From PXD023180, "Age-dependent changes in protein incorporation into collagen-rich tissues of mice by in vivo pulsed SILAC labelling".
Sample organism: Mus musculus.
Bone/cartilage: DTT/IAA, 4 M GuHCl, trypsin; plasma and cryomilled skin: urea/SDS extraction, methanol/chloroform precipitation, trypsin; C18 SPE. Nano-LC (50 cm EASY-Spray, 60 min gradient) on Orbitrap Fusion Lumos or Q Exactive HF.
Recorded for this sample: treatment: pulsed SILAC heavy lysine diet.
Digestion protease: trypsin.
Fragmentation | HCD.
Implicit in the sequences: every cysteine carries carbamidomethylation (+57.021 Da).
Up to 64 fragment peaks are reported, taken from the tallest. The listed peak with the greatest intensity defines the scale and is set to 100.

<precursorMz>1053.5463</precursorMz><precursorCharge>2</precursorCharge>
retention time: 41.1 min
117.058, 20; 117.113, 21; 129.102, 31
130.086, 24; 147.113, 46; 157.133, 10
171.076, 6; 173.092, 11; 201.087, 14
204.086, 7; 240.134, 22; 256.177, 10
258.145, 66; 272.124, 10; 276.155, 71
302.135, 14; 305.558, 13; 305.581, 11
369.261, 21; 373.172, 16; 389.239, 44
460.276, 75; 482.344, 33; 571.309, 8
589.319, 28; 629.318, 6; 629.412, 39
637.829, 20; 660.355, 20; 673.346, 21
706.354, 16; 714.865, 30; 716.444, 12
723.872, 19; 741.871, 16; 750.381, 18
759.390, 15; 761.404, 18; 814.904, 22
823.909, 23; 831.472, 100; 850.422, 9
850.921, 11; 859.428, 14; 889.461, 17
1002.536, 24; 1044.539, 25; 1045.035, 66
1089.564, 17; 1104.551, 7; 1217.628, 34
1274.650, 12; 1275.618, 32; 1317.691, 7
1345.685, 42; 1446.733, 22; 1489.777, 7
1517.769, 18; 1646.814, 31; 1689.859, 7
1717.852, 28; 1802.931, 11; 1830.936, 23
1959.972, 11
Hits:
- RVLLFSDGNSQGATAEAIEK (99%)
Mods: none | Calculated mass: 2105.0753 Da | Share of listed intensity explained: 91% | Backbone bonds with an ion: 17 of 19 | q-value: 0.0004 | From protein: Collagen alpha-1(VI) chain (Col6a1, Q04857) | Protein positions: 935-954 | Order not shown by the fragments: R1-V2, G8-N9
Assignments:
y1-H2O 129.102
y1-NH3 130.086
y1 147.113
internal AT 173.092
internal AE 201.087
b2 256.177
y2-H2O 258.145
internal AEA 272.124
y2 276.155
internal TAE 302.135
b3 369.261
internal ATAE 373.172
y3 389.239
y4 460.276
b4 482.344
y5-H2O 571.309
y5 589.319
b12-NH3²⁺ 629.318
b5 629.412
b12²⁺ 637.829
y6 660.355
b13²⁺ 673.346
b14-H2O²⁺ 714.865
b6 716.444
b14²⁺ 723.872
b15-H2O²⁺ 750.381
b15²⁺ 759.390
y7 761.404
b16-H2O²⁺ 814.904
b16²⁺ 823.909
b7 831.472
b17-H2O²⁺ 850.422
b17-NH3²⁺ 850.921
b17²⁺ 859.428
y9 889.461
b9 1002.536
prec-H2O²⁺ 1044.539
prec-NH3²⁺ 1045.035
b10 1089.564
y11 1104.551
b11 1217.628
b12 1274.650
y13 1275.618
a13 1317.691
b13 1345.685
b14 1446.733
a15 1489.777
b15 1517.769
b16 1646.814
a17 1689.859
b17 1717.852
a18 1802.931
b18 1830.936
b19 1959.972